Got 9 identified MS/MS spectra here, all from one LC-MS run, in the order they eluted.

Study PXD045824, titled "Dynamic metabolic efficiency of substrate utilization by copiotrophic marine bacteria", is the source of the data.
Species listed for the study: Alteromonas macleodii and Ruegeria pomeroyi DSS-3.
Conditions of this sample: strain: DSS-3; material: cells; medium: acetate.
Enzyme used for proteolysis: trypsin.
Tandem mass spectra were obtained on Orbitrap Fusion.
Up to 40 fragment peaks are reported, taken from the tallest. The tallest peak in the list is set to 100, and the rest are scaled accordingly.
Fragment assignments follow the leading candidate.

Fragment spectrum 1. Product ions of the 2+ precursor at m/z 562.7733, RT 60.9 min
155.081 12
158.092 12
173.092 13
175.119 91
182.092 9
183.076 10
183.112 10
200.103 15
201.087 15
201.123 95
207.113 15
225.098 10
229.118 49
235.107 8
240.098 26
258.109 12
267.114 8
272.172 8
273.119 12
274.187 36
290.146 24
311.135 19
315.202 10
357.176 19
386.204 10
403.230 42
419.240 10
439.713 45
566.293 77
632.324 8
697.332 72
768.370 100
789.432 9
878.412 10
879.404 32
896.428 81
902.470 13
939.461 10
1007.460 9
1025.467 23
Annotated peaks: y1 175.119 | y2 290.146 | y3 403.230 | y4 566.293 | y5 697.332 | y6 768.370 | y7 896.428 | y8 1025.467 | b2 229.118 | b3 357.176 | y1-NH3 158.092 | y2-NH3 273.119 | y3-NH3 386.204 | y7-H2O 878.412 | y7-NH3 879.404 | y7-H2O^2+ 439.713 | y8-H2O 1007.460 | a2 201.123 | int QA 200.103 | int EQ-H2O 240.098 | int EQ 258.109
Likeliest peptide: VEQAMYLDR, firm, 99%
PTMs: none
Backbone bonds with an ion: 8 of 8
Precursor neutral mass: 1123.532 Da
Order taken from the database: none

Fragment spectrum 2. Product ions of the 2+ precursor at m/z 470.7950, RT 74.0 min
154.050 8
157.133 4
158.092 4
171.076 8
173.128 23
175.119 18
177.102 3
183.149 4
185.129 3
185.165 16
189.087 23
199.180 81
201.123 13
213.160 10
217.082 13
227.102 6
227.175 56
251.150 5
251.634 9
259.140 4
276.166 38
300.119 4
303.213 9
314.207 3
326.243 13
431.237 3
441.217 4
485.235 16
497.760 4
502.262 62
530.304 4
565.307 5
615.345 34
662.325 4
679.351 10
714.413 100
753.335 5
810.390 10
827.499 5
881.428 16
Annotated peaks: y1 175.119 | y2 276.166 | y4 502.262 | y4^2+ 251.634 | y5 615.345 | y6 714.413 | y7 827.499 | b2 227.175 | b3 326.243 | y1-NH3 158.092 | y2-NH3 259.140 | y4-NH3 485.235 | a2 199.180 | int IV-CO 185.165 | int IV 213.160 | int PE 227.102
Likeliest peptide: LIVLPETR, firm, 99%
PTMs: none
Backbone bonds with an ion: 6 of 7
Precursor neutral mass: 939.575 Da
Order taken from the database: P5-E6

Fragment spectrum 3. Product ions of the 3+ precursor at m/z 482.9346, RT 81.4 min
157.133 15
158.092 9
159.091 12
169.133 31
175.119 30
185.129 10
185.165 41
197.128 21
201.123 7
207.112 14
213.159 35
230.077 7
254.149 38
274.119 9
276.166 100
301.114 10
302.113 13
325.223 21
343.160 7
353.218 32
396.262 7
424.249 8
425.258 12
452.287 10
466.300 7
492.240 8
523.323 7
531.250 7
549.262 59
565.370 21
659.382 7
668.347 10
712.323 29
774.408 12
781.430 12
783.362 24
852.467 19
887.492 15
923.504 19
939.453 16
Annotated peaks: y1 175.119 | y2 276.166 | y4 492.240 | y5 549.262 | y6 712.323 | y7 783.362 | y9 939.453 | b2 213.159 | b6 565.370 | y1-NH3 158.092 | y5-H2O 531.250 | a2 185.165 | int VP-CO 169.133 | int VP 197.128 | int PVG 254.149 | int VPVG 353.218
Likeliest peptide: VIVPVGVAYGTDTR, firm, 99%
PTMs: none
Backbone bonds with an ion: 9 of 13
Precursor neutral mass: 1445.782 Da
Order taken from the database: V1-I2, V3-V5, T11-D12
Likely interfering peptide: IANDLAALQDHIR, charge 3, m/z 483.93; its peaks: b2 185.129 | y3 425.258 | y5 668.347 | y6 781.430 | y7 852.467 | y8 923.504

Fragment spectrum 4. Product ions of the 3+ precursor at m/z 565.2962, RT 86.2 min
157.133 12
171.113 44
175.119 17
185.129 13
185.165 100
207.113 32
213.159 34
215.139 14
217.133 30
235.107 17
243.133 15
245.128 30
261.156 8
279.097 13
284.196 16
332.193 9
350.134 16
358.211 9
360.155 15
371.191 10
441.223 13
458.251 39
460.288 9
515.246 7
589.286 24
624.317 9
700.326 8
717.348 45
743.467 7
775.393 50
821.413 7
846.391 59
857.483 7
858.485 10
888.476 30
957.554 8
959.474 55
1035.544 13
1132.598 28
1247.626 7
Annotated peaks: y2 261.156 | y3 332.193 | y4 460.288 | y7 775.393 | y8 888.476 | y9 1035.544 | y10 1132.598 | y11 1247.626 | y11^2+ 624.317 | b2 213.159 | b3 284.196 | a2 185.165 | int AYD 350.134 | int PFL 358.211 | int DPF 360.155
Likeliest peptide: VIAYDPFLGEEKANK, firm, 99%
PTMs: none
Backbone bonds with an ion: 10 of 14
Precursor neutral mass: 1692.867 Da
Order taken from the database: V1-I2, G9-E11, N14-K15

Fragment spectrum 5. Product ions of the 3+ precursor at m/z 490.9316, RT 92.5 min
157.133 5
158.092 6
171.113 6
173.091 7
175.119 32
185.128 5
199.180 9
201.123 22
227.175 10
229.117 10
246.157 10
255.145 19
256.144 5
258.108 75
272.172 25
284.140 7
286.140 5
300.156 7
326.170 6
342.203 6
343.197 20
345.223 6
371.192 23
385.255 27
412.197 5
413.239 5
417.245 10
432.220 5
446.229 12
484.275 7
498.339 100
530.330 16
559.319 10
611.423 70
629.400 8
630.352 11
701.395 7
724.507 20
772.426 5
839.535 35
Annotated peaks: y1 175.119 | y2 246.157 | y4 446.229 | y5 559.319 | y6 630.352 | y7 701.395 | y8 772.426 | b2 171.113 | b3 286.140 | y1-NH3 158.092
Likeliest peptide: VADLTAQAAALAEAR, good, 90%
PTMs: none
Backbone bonds with an ion: 9 of 14
Precursor neutral mass: 1469.773 Da
Order taken from the database: V1-A2, L4-Q7, A12-E13
Likely interfering peptide: AADLILIPR, charge 2, m/z 491.31; its peaks: b3 258.108 | y2 272.172 | b4 371.192 | y3 385.255 | b5 484.275 | y4 498.339 | y5 611.423 | y6 724.507 | y7 839.535

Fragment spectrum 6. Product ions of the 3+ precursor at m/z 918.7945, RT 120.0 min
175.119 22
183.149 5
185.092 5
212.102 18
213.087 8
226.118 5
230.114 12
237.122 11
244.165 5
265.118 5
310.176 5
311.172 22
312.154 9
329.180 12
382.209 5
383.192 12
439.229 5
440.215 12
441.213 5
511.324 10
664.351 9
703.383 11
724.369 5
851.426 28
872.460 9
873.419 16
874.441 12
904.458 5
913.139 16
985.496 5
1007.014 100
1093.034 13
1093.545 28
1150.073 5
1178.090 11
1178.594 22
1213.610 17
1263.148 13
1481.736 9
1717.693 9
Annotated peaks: y1 175.119 | y14^2+ 851.426 | y17^2+ 1007.014 | y19^2+ 1093.034 | y21^2+ 1178.090 | y22^2+ 1213.610 | y23^2+ 1263.148 | b2 230.114 | b3 329.180 | b2-H2O 212.102 | b2-NH3 213.087 | b3-H2O 311.172 | b3-NH3 312.154 | b4-H2O 382.209 | b4-NH3 383.192 | b5-H2O 439.229 | b5-NH3 440.215 | b8-H2O 724.369 | y19^2+ M+1 1093.545 | y21^2+ M+1 1178.594
Likeliest peptide: QTVAGLGDPTIPGRWMETALVEQER, good, 90%
PTMs: none
Backbone bonds with an ion: 7 of 24
Precursor neutral mass: 2753.362 Da
Order taken from the database: Q1-T2, G5-L6, G7-D8, P9-I11, P12-E24

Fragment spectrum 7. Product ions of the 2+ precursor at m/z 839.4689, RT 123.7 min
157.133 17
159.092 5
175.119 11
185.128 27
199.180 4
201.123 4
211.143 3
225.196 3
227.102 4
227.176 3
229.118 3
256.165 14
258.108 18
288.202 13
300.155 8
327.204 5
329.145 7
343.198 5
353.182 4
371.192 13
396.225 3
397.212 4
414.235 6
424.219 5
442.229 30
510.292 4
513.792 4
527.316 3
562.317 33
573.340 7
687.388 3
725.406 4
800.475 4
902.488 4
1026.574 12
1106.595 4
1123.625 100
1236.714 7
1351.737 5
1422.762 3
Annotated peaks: y1 175.119 | y2 288.202 | y5 687.388 | y6 800.475 | y8 1026.574 | y8^2+ 513.792 | y9 1123.625 | y9^2+ 562.317 | y10 1236.714 | y11 1351.737 | y12 1422.762 | b2 185.128 | b3 256.165 | b4 327.204 | b5 442.229 | y9-NH3 1106.595 | b5-H2O 424.219 | a2 157.133 | a5 414.235 | int DI-CO 201.123 | int IP 211.143 | int PE 227.102 | int DI 229.118 | int AAD 258.108 | int ADI 300.155 | int IAAD 371.192 | imm(W) 159.092
Likeliest peptide: AIAADIPPEINWVIR, firm, 99%
PTMs: none
Backbone bonds with an ion: 10 of 14
Precursor neutral mass: 1676.923 Da
Order taken from the database: A1-I2, P8-E9, N11-V13

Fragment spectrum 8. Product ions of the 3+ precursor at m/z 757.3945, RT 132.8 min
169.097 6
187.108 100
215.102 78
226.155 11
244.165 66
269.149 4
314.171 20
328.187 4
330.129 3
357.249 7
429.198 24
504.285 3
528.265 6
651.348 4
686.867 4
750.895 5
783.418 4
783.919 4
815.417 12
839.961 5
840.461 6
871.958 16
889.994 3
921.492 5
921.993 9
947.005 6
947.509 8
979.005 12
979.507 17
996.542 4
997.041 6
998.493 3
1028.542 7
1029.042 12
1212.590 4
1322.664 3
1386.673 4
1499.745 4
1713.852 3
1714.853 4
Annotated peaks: y2 244.165 | y3 357.249 | y4 504.285 | y11^2+ 651.348 | y12^2+ 686.867 | y13^2+ 750.895 | y14^2+ 815.417 | y15^2+ 871.958 | y16^2+ 921.492 | y17^2+ 979.005 | y18^2+ 1028.542 | b2 215.102 | b3 314.171 | b4 429.198 | b5 528.265 | y2-H2O 226.155 | y14-CH4SO^2+ 783.418 | y15-CH4SO^2+ 839.961 | y17-CH4SO^2+ 947.005 | y18-CH4SO^2+ 996.542 | a2 187.108 | int DVL 328.187 | y14-CH4SO^2+ M+1 783.919 | y15-CH4SO^2+ M+1 840.461 | y16^2+ M+1 921.993 | y17-CH4SO^2+ M+1 947.509 | y17^2+ M+1 979.507 | y18-CH4SO^2+ M+1 997.041 | y18^2+ M+1 1029.042
Likeliest peptide: DVVDVLEQAGDRLDQIM[Oxidation]IPK, firm, 99%
PTMs: oxidation on M17
Backbone bonds with an ion: 11 of 19
Precursor neutral mass: 2269.162 Da
Order taken from the database: D1-V2, G10-I16, P19-K20

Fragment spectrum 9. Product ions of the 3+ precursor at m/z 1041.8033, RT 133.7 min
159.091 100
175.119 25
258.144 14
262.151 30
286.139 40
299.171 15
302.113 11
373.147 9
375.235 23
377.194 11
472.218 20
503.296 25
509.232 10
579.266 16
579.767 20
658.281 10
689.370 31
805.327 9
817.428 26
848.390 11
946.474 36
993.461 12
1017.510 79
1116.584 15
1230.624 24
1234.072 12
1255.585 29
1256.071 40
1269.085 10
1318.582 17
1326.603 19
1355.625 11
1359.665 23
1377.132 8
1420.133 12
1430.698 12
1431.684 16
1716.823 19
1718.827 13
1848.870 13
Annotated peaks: y1 175.119 | y2 262.151 | y3 375.235 | y4 503.296 | y5 689.370 | y6 817.428 | y7 946.474 | y8 1017.510 | y9 1116.584 | y10 1230.624 | y11 1359.665 | y12 1430.698 | y15 1716.823 | y22^2+ 1269.085 | y23^2+ 1326.603 | b3 286.139 | b4 472.218 | b6 658.281 | a3 258.144 | int WD 302.113 | int WDA 373.147 | imm(W) 159.091
Likeliest peptide: DGLWDAFNGYHMGQTAENVAEQWQISR, firm, 99%
PTMs: none
Backbone bonds with an ion: 17 of 26
Precursor neutral mass: 3122.388 Da
Order taken from the database: D1-L3, F7-M12, G13-T15